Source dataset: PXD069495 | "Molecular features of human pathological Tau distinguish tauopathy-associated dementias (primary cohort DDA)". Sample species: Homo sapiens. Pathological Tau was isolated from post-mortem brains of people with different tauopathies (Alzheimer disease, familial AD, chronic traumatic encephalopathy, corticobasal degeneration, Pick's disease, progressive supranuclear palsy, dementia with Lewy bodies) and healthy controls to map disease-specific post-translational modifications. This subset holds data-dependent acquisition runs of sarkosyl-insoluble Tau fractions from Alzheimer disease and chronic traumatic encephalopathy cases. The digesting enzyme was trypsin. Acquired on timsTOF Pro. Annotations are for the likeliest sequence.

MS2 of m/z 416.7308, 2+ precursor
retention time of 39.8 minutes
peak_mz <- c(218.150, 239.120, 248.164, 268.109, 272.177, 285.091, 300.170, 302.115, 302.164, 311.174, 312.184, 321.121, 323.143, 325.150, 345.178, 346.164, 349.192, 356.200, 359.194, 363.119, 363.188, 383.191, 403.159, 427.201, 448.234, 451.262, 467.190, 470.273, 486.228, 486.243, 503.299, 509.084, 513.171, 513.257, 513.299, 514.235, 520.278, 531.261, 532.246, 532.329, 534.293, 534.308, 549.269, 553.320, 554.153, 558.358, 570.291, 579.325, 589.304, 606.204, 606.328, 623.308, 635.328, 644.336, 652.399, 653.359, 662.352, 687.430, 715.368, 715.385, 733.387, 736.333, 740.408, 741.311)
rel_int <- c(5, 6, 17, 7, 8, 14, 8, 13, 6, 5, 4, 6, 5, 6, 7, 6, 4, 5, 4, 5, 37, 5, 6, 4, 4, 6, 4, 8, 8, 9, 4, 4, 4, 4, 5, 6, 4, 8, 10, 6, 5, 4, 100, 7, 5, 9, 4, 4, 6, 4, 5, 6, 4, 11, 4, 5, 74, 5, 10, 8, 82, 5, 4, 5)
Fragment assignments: 248.164 is y2 +TK, 363.188 is y3 +D, 549.269 is y4 +W, 662.352 is y5 +L, 733.387 is y6 +A, 470.273 is b4, 345.178 is y3-H2O, 346.164 is y3-NH3, 531.261 is y4-H2O, 532.246 is y4-NH3, 644.336 is y5-H2O, 715.385 is y6-H2O, 272.177 is internal LW-CO, 300.170 is internal LW, 302.115 is internal WD, 403.159 is internal WDT
Putative peptide: VALWDTK
Chance of being right: 99%
Modifications: none
Molecular formula: C39H61N9O11
Calculated mass: 831.4491 Da
Organism: Homo sapiens
Precursor neutral mass: 831.447 Da